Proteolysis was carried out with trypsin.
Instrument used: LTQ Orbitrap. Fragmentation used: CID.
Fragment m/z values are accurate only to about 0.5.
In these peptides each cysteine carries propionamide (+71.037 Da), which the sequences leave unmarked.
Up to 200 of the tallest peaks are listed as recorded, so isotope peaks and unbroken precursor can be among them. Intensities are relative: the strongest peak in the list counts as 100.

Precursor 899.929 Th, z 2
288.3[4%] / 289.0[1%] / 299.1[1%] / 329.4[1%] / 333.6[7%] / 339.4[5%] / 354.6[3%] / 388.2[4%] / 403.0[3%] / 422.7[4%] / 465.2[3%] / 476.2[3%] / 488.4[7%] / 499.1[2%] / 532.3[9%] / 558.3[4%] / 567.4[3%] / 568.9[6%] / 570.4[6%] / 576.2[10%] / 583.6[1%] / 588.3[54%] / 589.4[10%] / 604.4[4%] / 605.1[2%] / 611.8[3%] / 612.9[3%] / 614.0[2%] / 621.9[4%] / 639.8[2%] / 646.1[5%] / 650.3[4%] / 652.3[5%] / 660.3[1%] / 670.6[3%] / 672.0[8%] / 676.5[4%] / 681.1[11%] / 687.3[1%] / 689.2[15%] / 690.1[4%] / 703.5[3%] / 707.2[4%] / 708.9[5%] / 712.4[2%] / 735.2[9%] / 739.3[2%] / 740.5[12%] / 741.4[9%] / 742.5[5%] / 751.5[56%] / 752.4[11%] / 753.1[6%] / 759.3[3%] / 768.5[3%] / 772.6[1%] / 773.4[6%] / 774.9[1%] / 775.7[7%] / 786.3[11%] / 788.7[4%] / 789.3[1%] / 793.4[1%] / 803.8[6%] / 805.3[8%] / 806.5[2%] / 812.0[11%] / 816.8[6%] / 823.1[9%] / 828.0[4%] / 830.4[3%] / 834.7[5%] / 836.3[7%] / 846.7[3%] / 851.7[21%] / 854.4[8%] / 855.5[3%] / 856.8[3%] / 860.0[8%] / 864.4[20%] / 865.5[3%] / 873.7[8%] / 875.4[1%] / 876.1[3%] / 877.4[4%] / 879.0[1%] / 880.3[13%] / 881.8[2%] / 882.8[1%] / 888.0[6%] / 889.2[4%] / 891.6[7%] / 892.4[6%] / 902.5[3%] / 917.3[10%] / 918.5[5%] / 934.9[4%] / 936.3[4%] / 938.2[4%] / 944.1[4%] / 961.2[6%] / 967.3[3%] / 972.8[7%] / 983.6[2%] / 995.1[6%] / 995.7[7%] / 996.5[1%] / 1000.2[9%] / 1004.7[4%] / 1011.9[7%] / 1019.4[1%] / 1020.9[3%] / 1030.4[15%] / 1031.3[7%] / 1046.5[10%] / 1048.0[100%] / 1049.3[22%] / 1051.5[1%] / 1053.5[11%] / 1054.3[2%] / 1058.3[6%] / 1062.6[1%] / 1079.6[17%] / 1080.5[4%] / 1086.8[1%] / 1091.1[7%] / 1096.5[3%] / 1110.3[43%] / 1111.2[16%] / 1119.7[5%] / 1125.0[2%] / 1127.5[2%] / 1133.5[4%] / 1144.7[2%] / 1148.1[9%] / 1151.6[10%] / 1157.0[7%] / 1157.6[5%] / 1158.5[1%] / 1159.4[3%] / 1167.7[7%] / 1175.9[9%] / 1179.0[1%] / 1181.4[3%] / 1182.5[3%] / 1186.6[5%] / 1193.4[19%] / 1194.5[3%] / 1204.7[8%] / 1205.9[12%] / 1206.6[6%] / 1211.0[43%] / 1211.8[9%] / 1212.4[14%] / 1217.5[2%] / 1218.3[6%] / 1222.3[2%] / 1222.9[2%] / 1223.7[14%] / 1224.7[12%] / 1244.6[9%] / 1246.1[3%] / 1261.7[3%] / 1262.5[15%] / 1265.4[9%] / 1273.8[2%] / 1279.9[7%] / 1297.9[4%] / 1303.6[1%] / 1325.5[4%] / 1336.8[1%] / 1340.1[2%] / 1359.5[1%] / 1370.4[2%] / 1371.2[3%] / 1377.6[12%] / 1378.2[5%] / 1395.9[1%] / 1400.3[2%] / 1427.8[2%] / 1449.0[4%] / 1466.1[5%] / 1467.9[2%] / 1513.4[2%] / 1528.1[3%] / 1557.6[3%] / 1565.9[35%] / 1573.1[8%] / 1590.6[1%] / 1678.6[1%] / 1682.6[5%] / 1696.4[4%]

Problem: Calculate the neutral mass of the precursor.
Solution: Applying (m/z − 1.00728) × 2 yields 1797.843 Da.

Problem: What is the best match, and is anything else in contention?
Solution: MSDEILDMIYPSAVSK
Chance of being right: 0.99

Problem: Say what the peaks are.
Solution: 588.3 y6 | 751.5 y7 | 864.4 y8 | 1110.3 y10 | 1223.7 y11 | 576.2 b5 | 689.2 b6 | 1048.0 b9 | 1565.9 b14 | 786.3 b7-H2O | 917.3 b8-H2O | 1030.4 b9-H2O | 1193.4 b10-H2O | 1377.6 b12-H2O | 589.4 y6 13C | 690.1 b6 13C | 752.4 y7 13C | 865.5 y8 13C | 1031.3 b9-H2O 13C | 1111.2 y10 13C | 1194.5 b10-H2O 13C | 1224.7 y11 13C

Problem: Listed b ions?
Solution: b5, b6, b9 and b14.